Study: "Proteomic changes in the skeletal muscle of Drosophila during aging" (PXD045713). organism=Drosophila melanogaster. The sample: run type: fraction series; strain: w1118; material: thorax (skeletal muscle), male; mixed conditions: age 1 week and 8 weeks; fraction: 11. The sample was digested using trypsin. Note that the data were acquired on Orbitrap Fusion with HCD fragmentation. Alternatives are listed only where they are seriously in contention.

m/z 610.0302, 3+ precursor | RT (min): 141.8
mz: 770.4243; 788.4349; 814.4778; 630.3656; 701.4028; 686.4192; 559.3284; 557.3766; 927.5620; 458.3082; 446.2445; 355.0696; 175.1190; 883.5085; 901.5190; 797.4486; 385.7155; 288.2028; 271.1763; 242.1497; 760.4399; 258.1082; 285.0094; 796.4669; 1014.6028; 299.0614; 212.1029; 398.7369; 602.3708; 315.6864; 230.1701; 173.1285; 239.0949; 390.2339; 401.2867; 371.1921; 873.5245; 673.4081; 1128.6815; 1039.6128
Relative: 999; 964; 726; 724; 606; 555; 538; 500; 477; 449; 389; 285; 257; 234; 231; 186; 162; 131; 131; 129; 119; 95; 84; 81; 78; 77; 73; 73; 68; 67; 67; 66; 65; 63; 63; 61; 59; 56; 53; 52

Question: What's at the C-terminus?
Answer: R (arginine).

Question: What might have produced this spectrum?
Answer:
#1 [TMT6plex]-TDLAASILQEVGIIR [very strong]

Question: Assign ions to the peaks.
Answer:
y1	175.1190
y2	288.2028
y3	401.2867
y4	458.3082
y5	557.3766
y6	686.4192
y7	814.4778
y8	927.5620
b2	446.2445
b3	559.3284
b4	630.3656
b5	701.4028
b6	788.4349
b7	901.5190
b8	1014.6028
y2-17	271.1763
y7-18	796.4669
y7-17	797.4486
y7-18^2	398.7369
b6-18	770.4243
b7-18	883.5085
a4	602.3708
a5	673.4081
a6	760.4399
a7	873.5245
internal LQ	242.1497
internal QE	258.1082
internal LQE	371.1921
tag ion	230.1701

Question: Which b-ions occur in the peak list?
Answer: b2, b3, b4, b5, b6, b7 and b8.

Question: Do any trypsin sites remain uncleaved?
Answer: None were missed.

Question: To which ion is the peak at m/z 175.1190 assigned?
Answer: At m/z 175.1190: y1, corresponding to the last residue (R), charge 1+.